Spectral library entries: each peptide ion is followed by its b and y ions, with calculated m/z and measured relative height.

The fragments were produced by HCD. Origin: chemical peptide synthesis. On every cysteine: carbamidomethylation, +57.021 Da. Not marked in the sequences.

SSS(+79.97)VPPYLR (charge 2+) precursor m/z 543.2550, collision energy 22
175.071 50 = b2
175.119 10 = y1
288.203 10 = y2
323.190 310 = y5++
342.070 40 = b3
441.138 10 = b4
451.266 10 = y3
456.223 10 = y7++
499.739 10 = y8++
548.319 60 = y4
645.372 999 = y5
744.440 30 = y6
911.439 40 = y7

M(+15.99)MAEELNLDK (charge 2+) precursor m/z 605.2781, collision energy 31
147.113 270 = y1
262.140 220 = y2
279.083 420 = b2
350.120 310 = b3
375.224 120 = y3
489.267 170 = y4
602.351 190 = y5
731.393 250 = y6
860.436 569 = y7
931.473 999 = y8
1062.514 230 = y9

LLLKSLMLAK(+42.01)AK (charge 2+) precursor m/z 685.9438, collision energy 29
147.113 280 = y1
218.150 90 = y2
227.175 729 = b2
340.259 80 = b3
388.255 80 = y3
459.293 90 = y4
516.318 460 = y9++
572.377 110 = y5
572.860 480 = y10++
703.417 140 = y6
816.501 330 = y7
903.533 999 = y8
1031.628 410 = y9
1144.712 300 = y10